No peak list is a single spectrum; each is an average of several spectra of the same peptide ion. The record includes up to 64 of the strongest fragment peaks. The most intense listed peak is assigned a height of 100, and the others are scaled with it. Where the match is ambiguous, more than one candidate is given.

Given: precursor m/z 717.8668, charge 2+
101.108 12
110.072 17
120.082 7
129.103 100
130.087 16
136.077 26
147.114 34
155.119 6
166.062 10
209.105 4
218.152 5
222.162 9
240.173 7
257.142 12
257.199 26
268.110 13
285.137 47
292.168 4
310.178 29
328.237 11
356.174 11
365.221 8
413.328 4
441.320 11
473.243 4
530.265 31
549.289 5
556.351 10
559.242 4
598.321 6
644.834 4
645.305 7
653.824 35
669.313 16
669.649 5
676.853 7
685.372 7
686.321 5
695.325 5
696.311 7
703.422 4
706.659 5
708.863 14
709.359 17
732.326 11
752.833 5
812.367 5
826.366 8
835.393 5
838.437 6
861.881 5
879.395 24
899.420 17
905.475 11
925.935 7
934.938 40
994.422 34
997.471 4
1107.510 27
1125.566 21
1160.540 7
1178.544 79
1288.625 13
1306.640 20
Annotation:
mz,ion
147.114,y1
310.178,y2
473.243,y3
530.265,y4
732.326,y6
879.395,y7
994.422,y8
1107.510,y9
1178.544,y10
1306.640,y11
653.824,y11(2+)
257.199,b2
328.237,b3
441.320,b4
556.351,b5
703.422,b6
905.475,b8
1125.566,b10
1288.625,b11
129.103,y1-H2O
130.087,y1-NH3
292.168,y2-H2O
1160.540,y10-H2O
240.173,b2-NH3
101.108,a1
413.328,a4
708.863,parent-H2O(2+)
709.359,parent-NH3(2+)
120.082,F immonium
136.077,Y immonium
Suggested sequence: KKAIDFSDGYYK
Assignment confidence: high, 99%
Alternative assignments: none found
Share of listed intensity explained: 67%
Cleavages seen: 10 of 11

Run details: The sample was obtained from Escherichia coli. Peptides were fragmented with HCD.